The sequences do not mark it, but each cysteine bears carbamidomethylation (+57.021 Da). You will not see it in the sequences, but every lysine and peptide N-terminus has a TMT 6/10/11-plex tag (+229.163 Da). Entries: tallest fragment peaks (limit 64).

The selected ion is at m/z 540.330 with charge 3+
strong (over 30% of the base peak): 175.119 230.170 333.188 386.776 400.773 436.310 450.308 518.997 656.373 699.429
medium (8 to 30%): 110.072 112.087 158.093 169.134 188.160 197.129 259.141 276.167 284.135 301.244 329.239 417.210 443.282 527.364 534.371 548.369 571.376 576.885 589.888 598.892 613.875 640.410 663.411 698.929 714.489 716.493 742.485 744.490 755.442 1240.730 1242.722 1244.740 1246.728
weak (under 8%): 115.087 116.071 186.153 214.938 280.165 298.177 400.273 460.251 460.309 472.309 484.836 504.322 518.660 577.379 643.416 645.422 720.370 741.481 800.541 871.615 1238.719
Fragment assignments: 112.087 is imm. R-NH3; 158.093 is y1-NH3; 175.119 is y1; 230.170 is whole tag; 259.141 is y2-NH3; 276.167 is y2; 280.165 is internal PVT-H2O; 298.177 is internal PVT; 301.244 is a1; 329.239 is b1; 400.773 is b3 2+; 443.282 is b2; 450.308 is b4 2+; 460.251 is y4-CH4SO; 518.997 is p-CH4SO 3+; 548.369 is b6 2+; 571.376 is internal NKV; 589.888 is b7-H2O 2+; 598.892 is b7 2+; 656.373 is y6-CH4SO; 663.411 is b8-H2O 2+; 720.370 is y6; 755.442 is y7-CH4SO; 800.541 is b3
What it could be:
1. VNKVPVTM(ox)TR (very high, 99%)
Matched intensity: 53%
Bond coverage: 8 of 9
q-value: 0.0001
From protein: Titin (Ttn, A2ASS6)
Organism: Mus musculus

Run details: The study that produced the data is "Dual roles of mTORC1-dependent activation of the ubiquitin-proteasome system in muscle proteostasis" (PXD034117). The biological source of the sample is Mus musculus. Recorded for this sample: material: skeletal muscle. Digestion protease: trypsin. Mass spectrometer: Q Exactive HF.